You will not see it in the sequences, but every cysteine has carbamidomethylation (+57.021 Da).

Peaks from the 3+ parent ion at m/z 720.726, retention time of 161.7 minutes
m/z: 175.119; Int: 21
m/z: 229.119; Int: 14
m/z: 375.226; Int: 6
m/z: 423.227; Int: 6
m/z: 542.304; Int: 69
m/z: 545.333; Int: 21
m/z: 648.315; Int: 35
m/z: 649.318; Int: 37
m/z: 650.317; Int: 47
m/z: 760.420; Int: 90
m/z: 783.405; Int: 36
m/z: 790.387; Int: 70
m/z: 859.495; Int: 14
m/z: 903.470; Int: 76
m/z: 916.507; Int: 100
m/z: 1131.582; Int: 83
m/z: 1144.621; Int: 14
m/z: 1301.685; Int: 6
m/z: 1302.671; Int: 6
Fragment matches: {"375.226": "y3 +VEK", "545.333": "y5 +GL", "760.420": "y7 +SQ", "859.495": "y8 +V", "916.507": "y9 +G", "1144.621": "y11 +DL", "790.387": "b7", "903.470": "b8 +I", "1131.582": "b10 +ID", "1301.685": "b12 +LG", "229.119": "int ID"}
Best match: GIYRNGEIIDLGVSQGLVEK 90%
Modified residues: none
Chemical formula: C95H158N26O31
Calculated mass: 2159.1586 Da
Cleavages seen: 9 of 19
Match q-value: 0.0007
Organism: Pseudomonas putida
Order not shown by the fragments: G1-E7, S14-Q15, G16-L17, V18-K20

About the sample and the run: The material is from Pseudomonas putida KT2440. Sample conditions: strain: PaW85 (KT2440 isogenic); material: whole cells; genotype: truA deletion; medium: M9 glucose + casamino acids; time: mid-log phase. Enzyme: trypsin. The mass spectrometer used for acquisition was LTQ Orbitrap XL.